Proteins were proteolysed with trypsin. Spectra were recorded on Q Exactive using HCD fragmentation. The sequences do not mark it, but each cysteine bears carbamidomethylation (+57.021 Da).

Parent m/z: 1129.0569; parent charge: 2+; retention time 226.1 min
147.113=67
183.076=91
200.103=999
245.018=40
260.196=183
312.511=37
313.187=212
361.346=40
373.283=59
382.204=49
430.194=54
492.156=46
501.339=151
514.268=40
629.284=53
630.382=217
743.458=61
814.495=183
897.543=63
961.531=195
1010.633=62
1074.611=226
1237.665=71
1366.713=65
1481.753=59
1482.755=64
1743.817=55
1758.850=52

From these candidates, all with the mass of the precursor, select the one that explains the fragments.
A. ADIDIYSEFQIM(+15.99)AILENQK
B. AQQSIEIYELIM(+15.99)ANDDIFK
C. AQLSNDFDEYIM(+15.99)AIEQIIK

AQLSNDFDEYIM(+15.99)AIEQIIK, option C. b and y ions matched to peaks: 1 for A, 2 for B and 17 for C.

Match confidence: 99%
Fragment ions: y1+ (147.113) | y2+ (260.196) | y3+ (373.283) | y4+ (501.339) | y5+ (630.382) | y6+ (743.458) | y7+ (814.495) | y8+ (961.531) | y9+ (1074.611) | y10+ (1237.665) | y11+ (1366.713) | y12+ (1481.753) | y14+ (1743.817) | b2+ (200.103) | b3+ (313.187) | b5+ (514.268) | b6+ (629.284) | y8-CH4SO+ (897.543) | b2-NH3+ (183.076) | b4-H2O+ (382.204) | LSND internal (430.194) | y12+ M+1 (1482.755)